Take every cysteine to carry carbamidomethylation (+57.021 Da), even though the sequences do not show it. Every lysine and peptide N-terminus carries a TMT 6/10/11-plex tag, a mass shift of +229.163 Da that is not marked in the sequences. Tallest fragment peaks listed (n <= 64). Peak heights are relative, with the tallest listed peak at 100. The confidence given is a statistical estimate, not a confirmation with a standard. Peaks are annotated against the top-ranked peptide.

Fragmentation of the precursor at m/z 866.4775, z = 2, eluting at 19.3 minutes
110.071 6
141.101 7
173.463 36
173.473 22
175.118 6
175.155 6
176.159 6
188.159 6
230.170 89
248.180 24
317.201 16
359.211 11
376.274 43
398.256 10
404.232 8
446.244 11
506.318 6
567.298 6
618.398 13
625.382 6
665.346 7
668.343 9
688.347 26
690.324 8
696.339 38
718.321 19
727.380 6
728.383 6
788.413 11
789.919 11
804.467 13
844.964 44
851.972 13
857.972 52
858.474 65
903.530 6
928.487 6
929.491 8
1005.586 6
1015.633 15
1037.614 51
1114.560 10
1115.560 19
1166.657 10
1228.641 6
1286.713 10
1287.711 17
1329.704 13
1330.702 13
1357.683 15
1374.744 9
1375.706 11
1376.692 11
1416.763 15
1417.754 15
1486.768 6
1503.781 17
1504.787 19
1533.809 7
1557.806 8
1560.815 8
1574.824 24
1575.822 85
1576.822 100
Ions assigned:
tag ion 230.170
b1 359.211
y1 376.274
b2 446.244
y3 618.398
b5 728.383
y5 804.467
parent-NH3 2+ 857.972
parent-NH3 2+ isotope 858.474
y6 903.530
b7 928.487
b9 1114.560
y10 1286.713
Rank 1: ESPNATVADLEK
Confidence: almost certain
Close rivals: nothing close
PTMs: only the fixed ones
Theoretical neutral mass: 1730.9456 Da
Mass error: -3.0 ppm
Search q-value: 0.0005
From protein: Eliminates the production of nonsense-containing-like protein (CTHT_0062910, G0SE91)
Organism: Chaetomium thermophilum
Measured neutral mass: 1730.940 Da
Order taken from the database: P3-A5, A8-D9, L10-E11

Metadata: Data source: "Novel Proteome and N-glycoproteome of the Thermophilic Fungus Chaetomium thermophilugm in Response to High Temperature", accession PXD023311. The sample was sourced from Thermochaetoides thermophila. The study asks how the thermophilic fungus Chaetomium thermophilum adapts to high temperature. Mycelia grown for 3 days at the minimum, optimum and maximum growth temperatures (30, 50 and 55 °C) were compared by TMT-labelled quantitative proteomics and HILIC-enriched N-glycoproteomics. Experimental condition: strain: CGMCC 3.17990; material: mycelium; medium: CCM medium; time: 3 days growth; temperature: 30, 50 and 55 °C mixed in one TMT set; fraction: 5. Protease used: trypsin. These are HCD spectra acquired on Q Exactive Plus.